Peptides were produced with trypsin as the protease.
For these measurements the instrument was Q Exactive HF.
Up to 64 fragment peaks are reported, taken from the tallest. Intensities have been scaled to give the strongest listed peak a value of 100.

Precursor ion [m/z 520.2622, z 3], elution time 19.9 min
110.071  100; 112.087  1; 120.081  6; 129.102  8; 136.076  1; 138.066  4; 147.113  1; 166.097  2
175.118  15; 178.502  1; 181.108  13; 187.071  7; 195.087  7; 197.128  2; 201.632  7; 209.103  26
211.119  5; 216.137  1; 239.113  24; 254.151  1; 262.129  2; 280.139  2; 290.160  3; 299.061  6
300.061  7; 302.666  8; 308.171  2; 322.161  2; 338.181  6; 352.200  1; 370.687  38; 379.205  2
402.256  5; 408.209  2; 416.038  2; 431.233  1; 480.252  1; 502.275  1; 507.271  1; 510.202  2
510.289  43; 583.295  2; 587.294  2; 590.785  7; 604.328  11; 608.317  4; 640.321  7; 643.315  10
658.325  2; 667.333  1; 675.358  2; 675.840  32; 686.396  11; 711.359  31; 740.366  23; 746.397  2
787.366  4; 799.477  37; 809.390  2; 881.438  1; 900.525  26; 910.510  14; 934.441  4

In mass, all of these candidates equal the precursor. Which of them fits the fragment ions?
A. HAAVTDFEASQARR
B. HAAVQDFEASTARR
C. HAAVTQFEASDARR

C
Looking at matched b and y ions, we get 11 for A, 11 for B and 15 for C.

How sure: high
Peak labels: 110.071: immonium H; 675.840: y12²⁺; 711.359: y13²⁺; 209.103: b2; 175.118: y1; 181.108: a2; 302.666: y5²⁺; 187.071: internal DA; 640.321: y11²⁺; 201.632: y3²⁺; 590.785: y10²⁺; 338.181: y6²⁺; 120.081: immonium F; 402.256: y3; 934.441: y8-NH3; 608.317: b6; 787.366: y7-NH3; 262.129: b3-H2O; 675.358: y6; 658.325: y6-NH3; 379.205: b4; 280.139: b3; 587.294: y5-NH3; 667.333: y12-NH3²⁺; 480.252: b5; 112.087: immonium R-NH3
Further peaks fit a co-eluting peptide: HTLGNQVIR (2+), giving 239.113: b2; 352.200: b3; 686.396: y6; 799.477: y7; 900.525: y8